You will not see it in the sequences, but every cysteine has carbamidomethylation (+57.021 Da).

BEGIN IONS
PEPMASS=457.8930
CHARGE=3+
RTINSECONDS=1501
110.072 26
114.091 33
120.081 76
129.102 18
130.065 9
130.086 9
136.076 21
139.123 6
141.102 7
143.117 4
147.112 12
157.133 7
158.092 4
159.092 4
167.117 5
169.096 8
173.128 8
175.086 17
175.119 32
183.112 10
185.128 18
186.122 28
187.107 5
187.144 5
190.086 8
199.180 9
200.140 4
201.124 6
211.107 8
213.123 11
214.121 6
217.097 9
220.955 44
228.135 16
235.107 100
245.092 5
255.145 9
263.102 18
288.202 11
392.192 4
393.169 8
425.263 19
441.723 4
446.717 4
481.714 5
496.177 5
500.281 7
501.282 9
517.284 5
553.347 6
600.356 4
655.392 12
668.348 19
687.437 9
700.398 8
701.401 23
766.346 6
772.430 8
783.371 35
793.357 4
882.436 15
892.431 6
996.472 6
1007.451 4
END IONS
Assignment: DFLNVDNEHIR
Probability correct: 99%
Other candidates: -
Mods: none
Chemical formula: C59H90N18O20
Calculated monoisotopic mass: 1370.6579 Da
Matched intensity: 46%
Bonds covered: 8 of 10
Species: Plasmodium falciparum
Fragment annotation: 110.072 = immonium H, 120.081 = immonium F, 158.092 = y1-NH3, 175.119 = y1, 200.140 = internal-LN-CO, 228.135 = internal-LN, 235.107 = a2, 245.092 = b2-H2O, 263.102 = b2, 288.202 = y2, 392.192 = y6²⁺, 425.263 = y3, 441.723 = y7²⁺, 496.177 = internal-DNEH, 668.348 = y5, 766.346 = y6-NH3, 783.371 = y6, 882.436 = y7, 996.472 = y8

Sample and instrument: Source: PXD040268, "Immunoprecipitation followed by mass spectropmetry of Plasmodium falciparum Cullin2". The sample derives from Plasmodium falciparum 3D7. The proteins underwent trypsin digestion. How were the spectra acquired? On Q Exactive HF, using HCD.